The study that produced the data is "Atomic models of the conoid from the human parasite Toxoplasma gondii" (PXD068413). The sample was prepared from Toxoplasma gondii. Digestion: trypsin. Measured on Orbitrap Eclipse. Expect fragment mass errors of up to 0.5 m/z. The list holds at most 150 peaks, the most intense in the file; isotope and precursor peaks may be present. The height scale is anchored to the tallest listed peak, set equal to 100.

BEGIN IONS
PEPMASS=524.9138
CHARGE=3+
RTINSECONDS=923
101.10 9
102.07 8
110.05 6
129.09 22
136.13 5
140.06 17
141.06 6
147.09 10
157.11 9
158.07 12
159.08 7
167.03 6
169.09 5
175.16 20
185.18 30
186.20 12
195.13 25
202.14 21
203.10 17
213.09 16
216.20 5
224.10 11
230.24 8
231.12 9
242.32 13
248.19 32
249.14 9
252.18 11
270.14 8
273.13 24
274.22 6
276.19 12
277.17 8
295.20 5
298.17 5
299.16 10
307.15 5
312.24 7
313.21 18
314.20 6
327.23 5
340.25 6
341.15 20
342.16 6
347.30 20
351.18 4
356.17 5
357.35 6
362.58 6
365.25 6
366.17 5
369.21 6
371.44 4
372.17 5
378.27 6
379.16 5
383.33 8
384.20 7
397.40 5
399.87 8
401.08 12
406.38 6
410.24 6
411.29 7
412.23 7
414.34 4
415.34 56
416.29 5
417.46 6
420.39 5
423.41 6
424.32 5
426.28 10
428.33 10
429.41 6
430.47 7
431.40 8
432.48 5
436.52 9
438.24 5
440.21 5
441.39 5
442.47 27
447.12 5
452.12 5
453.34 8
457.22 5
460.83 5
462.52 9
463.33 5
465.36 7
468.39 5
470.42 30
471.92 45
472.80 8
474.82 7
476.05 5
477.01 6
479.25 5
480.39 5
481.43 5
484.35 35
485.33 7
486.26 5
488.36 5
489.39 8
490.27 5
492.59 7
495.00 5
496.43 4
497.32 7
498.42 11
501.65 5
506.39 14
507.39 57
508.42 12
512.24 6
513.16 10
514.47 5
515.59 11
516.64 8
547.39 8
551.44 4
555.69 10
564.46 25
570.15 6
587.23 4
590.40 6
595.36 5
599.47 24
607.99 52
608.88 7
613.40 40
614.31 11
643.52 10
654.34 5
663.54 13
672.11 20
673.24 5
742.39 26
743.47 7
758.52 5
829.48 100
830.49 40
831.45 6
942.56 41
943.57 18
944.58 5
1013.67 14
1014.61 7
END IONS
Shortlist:
  ETGASNALSEEHATR (0.99)
Modified residues: none | Chemical formula: C62H101N21O27 | Error: +1.3 ppm | Share of listed intensity explained: 39% | Taxon: Toxoplasma gondii | Measured neutral mass: 1571.720 Da | Stretches of unproven order: E1-T2
Marked peaks: 175.16 is y1, 231.12 is b2, 270.14 is b3-H2O, 276.19 is y2, 347.30 is y3, 415.34 is y7²⁺, 428.33 is b5-H2O, 471.92 is y8²⁺, 484.35 is y4, 485.33 is y4+i, 507.39 is y9²⁺, 564.46 is y10²⁺, 595.36 is y5-H2O, 607.99 is y11²⁺, 613.40 is y5, 614.31 is y5+i, 643.52 is y12²⁺, 672.11 is y13²⁺, 742.39 is y6, 743.47 is y6+i, 829.48 is y7, 830.49 is y7+i, 942.56 is y8, 943.57 is y8+i, 1013.67 is y9, 1014.61 is y9+i